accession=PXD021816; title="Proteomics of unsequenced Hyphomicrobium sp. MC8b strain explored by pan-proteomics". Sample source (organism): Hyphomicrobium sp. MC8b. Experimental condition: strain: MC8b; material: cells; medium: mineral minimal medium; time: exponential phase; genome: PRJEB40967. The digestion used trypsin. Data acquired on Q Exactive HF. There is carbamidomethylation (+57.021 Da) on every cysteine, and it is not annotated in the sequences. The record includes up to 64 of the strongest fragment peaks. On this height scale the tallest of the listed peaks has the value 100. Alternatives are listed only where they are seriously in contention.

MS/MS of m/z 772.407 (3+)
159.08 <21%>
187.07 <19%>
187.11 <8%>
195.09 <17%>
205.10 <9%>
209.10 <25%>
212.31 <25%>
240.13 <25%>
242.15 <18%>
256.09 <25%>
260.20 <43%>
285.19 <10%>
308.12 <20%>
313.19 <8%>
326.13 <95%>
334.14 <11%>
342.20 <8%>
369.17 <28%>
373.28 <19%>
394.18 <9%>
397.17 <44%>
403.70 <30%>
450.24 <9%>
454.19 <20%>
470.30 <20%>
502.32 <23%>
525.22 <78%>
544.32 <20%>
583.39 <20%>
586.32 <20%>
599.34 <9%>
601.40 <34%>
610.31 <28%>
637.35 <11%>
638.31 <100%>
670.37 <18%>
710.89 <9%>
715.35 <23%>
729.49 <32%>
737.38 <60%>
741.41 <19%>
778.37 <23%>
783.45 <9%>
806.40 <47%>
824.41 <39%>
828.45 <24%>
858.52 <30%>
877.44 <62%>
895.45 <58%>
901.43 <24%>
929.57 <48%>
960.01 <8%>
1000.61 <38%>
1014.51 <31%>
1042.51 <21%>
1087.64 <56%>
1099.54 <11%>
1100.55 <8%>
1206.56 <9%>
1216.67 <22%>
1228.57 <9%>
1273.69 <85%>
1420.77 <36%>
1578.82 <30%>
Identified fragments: y_2 260.20; y_3 373.28; y_4 502.32; y_5 601.40; y_6 729.49; y_7 858.52; y_8 929.57; y_9 1000.61; y_10 1087.64; y_10^2 544.32; y_11 1216.67; y_12 1273.69; y_12^2 637.35; y_13 1420.77; y_13^2 710.89; y_15 1578.82; b_3 326.13; b_4 397.17; b_5 454.19; b_6 525.22; b_7 638.31; b_8 737.38; b_9 824.41; b_10 895.45; b_11 1042.51; b_12 1099.54; b_13 1228.57; y_5-H2O 583.39; b_3-H2O 308.12; b_9-H2O 806.40; b_9-H2O^2 403.70; b_10-H2O 877.44; a_7 610.31; int SA 159.08; int GE 187.07; int VS 187.11; int GH 195.09; int FG 205.10; int HA 209.10; int GAI 242.15; int AGAI 313.19; int FGE 334.14; int VEI 342.20; int KVEI 470.30
Peptide: MGHAGAIVSAFGESAAEKVEILK [0.99]
Chemical formula: C102H167N27O32S; Explained intensity: 80%; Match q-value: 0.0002; Observed mass: 2314.199 Da; Stretches of unproven order: M1-H3, L22-K23